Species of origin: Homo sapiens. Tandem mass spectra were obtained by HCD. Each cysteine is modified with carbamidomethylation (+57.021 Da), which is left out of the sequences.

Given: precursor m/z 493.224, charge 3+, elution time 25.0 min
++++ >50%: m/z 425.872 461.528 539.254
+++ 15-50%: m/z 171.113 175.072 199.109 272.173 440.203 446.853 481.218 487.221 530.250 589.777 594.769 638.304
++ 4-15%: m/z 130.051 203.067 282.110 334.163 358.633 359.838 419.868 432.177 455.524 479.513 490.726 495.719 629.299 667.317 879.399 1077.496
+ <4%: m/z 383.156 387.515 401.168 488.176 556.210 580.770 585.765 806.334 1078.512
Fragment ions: [(425.872, "y11+++"), (539.254, "y9++"), (638.304, "y11++"), (199.109, "internal PT"), (175.072, "a2"), (440.203, "y7++"), (589.777, "y10++"), (272.173, "y2"), (171.113, "internal PT-CO"), (487.221, "p-H2O+++"), (203.067, "b2"), (629.299, "y11-H2O++"), (879.399, "y7"), (667.317, "y5"), (334.163, "y5++"), (490.726, "y8++"), (1077.496, "y9"), (282.110, "b3-H2O"), (401.168, "b4"), (580.770, "y10-H2O++"), (383.156, "b4-H2O")]
Sequence: DSPTPTPDHEEPR (confidence 99%)
Mods: none
Theoretical neutral mass: 1476.6481 Da
Bond coverage: 7 of 12
Neutral mass: 1476.650 Da